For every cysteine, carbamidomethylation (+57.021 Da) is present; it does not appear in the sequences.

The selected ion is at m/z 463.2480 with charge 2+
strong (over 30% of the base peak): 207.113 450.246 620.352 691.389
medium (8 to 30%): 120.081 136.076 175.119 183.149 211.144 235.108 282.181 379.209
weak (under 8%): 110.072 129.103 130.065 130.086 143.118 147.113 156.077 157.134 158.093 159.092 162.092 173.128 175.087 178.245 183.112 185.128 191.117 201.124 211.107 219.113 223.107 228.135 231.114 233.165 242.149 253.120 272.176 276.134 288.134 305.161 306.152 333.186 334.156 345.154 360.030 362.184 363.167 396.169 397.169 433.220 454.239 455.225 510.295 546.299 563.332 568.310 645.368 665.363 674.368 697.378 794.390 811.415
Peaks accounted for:
- 207.113: a2
- 691.389: y7
- 620.352: y6
- 450.246: y4
- 235.108: b2
- 120.081: immonium F
- 175.119: y1
- 379.209: y3
- 563.332: y5
- 433.220: y4-NH3
- 363.167: b4
- 546.299: y5-NH3
- 362.184: y3-NH3
- 185.128: int. IA
- 158.093: y1-NH3
- 157.134: int. IA-CO
- 454.239: p-H2O(2+)
- 305.161: y2-NH3
- 674.368: y7-NH3
- 242.149: int. AGI
- 288.134: b3-H2O
- 276.134: int. FAG
- 345.154: b4-H2O
- 191.117: int. FA-CO
- 219.113: int. FA
Peptide call: SFAGIAGFR (99%)
Monoisotopic mass: 924.4818 Da; Precursor error: -0.3 ppm; Matched intensity: 70%; Backbone bonds with an ion: 6 of 8

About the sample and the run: Organism(s): Moorella thermoacetica ATCC 39073. Sample details: strain: ATCC 39073. Protease used: trypsin. Spectra were acquired by HCD fragmentation; the instrument was Orbitrap Fusion Lumos.